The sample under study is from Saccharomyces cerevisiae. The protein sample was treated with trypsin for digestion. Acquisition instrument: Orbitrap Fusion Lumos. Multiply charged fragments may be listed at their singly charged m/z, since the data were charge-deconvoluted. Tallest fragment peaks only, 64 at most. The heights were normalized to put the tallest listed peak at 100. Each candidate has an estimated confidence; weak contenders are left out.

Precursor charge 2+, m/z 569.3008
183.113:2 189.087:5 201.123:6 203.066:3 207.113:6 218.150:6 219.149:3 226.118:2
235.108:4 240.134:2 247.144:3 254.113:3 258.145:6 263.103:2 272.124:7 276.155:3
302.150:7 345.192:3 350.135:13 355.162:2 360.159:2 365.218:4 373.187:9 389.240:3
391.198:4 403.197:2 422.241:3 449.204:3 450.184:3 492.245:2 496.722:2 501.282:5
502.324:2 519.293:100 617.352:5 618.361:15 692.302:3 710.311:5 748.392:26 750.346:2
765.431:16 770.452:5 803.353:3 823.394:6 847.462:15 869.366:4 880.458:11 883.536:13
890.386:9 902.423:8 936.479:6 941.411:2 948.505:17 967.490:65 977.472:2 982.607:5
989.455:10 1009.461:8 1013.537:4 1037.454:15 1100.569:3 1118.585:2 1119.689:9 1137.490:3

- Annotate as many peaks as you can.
  218.150 is y(2) +AK; 365.218 is y(3) +F; 422.241 is y(4) +G; 519.293 is y(5) +P; 618.361 is y(6) +V; 765.431 is y(7) +F; 880.458 is y(8) +D; 967.490 is y(9) +S; 258.145 is b(3) +AVS; 201.123 is y(2)-NH3; 240.134 is b(3)-H2O; 355.162 is b(4)-H2O; 203.066 is internal SD; 219.149 is internal FV-CO; 235.108 is internal DF-CO; 247.144 is internal FV; 263.103 is internal DF; 302.150 is internal PGF; 350.135 is internal SDF; 373.187 is internal PGFA; 449.204 is internal VSDF

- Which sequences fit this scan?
  AVSDFVPGFAK, 0.99

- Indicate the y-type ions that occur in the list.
  y2, y3, y4, y5, y6, y7, y8 and y9.